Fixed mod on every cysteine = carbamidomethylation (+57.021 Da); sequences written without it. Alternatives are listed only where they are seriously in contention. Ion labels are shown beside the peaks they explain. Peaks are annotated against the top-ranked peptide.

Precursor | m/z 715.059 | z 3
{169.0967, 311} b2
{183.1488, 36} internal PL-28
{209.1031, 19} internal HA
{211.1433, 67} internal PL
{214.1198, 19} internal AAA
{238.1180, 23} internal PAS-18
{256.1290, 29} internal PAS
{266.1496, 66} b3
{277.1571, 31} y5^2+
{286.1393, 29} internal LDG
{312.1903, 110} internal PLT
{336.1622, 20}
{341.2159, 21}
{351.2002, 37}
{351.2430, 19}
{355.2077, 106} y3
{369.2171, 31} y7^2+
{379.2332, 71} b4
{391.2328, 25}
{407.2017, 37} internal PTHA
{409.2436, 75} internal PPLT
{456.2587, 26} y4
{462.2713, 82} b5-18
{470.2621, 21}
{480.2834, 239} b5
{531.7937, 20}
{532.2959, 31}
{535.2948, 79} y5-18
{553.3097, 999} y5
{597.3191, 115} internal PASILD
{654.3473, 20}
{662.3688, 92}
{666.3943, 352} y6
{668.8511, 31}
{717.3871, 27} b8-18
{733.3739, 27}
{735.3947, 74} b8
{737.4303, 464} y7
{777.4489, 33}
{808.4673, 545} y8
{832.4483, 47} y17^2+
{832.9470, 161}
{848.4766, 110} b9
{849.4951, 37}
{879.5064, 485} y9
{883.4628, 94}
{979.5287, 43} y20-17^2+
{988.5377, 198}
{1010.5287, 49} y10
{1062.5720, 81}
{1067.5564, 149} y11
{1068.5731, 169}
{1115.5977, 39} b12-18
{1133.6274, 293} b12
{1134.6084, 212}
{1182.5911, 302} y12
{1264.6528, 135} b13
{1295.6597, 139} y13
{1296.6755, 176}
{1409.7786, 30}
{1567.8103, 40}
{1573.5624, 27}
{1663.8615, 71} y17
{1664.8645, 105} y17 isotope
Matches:
- APPLTPASILDGMAAALPTHAK, 0.99
Formula: C96H159N25O28S | Explained intensity: 79% | Cleavages seen: 16 of 21 | Taxon: Sordaria macrospora | Observed mass: 2142.155 Da

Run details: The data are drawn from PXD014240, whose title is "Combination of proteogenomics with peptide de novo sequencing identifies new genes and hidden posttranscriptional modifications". Source organism: Sordaria macrospora. The sample: strain: R19027 (wild type); genotype: wild type; genome: PRJNA391581; material: mycelium; time: 7 days; medium: BMM liquid medium; method: trypsin digestion, pH 8. The digesting enzyme was trypsin.